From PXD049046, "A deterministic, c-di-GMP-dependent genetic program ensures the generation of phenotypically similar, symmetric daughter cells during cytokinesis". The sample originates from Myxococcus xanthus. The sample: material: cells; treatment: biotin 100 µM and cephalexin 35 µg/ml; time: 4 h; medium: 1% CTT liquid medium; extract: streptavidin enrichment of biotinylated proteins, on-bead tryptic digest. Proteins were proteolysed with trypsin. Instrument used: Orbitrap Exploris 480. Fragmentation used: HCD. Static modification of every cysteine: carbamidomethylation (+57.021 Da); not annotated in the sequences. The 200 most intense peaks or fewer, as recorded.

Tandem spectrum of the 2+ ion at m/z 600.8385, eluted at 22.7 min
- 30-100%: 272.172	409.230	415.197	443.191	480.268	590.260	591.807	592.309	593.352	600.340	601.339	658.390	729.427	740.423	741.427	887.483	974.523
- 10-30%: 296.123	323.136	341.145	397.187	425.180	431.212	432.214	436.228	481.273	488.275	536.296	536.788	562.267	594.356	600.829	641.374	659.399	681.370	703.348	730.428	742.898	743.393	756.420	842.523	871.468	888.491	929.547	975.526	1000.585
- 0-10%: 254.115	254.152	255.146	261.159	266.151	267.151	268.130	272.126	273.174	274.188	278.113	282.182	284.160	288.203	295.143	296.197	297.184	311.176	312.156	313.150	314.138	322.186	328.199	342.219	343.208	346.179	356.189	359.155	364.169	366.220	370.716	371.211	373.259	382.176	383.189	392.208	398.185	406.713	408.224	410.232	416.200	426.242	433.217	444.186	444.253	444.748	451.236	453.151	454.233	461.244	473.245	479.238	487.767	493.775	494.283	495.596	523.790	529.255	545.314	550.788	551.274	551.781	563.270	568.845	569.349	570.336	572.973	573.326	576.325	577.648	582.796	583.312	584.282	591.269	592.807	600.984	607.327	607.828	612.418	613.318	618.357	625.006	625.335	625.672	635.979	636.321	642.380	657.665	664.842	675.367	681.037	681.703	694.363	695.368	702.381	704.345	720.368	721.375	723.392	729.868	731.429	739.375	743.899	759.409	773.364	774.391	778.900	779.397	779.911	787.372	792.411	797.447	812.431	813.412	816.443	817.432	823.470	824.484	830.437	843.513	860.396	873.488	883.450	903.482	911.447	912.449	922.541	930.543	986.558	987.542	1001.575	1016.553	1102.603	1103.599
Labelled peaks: 729.427 is y7; 658.390 is y6; 730.428 is y7+i; 929.547 is y9; 842.523 is y8; 641.374 is y6-17; 341.145 is b4-18; 1000.585 is y10; 659.399 is y6+i; 488.275 is y4; 454.233 is b5-18; 930.543 is y9+i; 272.126 is b3; 254.115 is b3-18; 373.259 is y3; 274.188 is y2; 359.155 is b4; 642.380 is y6-17+i; 731.429 is y7+2i
Peptide candidates:
1) EAASIAGLDVVR (very likely, 90%)
Precursor error: +9.5 ppm
Matched intensity: 15%
Bond coverage: 8 of 11
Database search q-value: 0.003
Species: Myxococcus xanthus
Observed mass: 1199.662 Da